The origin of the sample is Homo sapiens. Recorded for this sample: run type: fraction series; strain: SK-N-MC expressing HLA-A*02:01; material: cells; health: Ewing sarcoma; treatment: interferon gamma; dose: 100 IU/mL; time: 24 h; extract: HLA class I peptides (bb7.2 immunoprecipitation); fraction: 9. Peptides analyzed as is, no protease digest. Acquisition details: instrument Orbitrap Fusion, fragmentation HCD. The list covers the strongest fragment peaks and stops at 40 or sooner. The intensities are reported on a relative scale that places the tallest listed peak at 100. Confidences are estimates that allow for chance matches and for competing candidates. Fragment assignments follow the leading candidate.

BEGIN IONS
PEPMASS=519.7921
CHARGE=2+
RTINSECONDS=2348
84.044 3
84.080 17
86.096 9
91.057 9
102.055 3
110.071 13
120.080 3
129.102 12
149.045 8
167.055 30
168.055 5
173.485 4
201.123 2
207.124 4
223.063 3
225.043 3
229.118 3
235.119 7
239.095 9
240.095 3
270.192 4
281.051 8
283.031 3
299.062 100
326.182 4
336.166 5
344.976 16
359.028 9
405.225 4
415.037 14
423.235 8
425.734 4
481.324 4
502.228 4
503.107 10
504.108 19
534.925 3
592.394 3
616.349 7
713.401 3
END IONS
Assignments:
| m/z | ion |
|---|---|
| 326.182 | y3 +HGL |
| 423.235 | y4 +P |
| 616.349 | b5 |
| 713.401 | b6 +P |
| 425.734 | b7^2 +H |
| 405.225 | y4-H2O |
| 84.044 | immonium Q-NH3 |
| 84.080 | immonium K-NH3 |
| 86.096 | immonium L/I |
| 110.071 | immonium H |
Proposed sequence: KQM[+15.9949]LVPHGL - 90%
Mods: oxidation on M3
Elemental formula: C46H79N13O12S
Monoisotopic mass: 1037.5692 Da
Precursor mass error: +0.4 ppm
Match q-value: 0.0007
From protein: Serine/threonine-protein phosphatase 1 regulatory subunit 10 (PPP1R10, Q96QC0)
Protein positions: 611-619
Taxon: Homo sapiens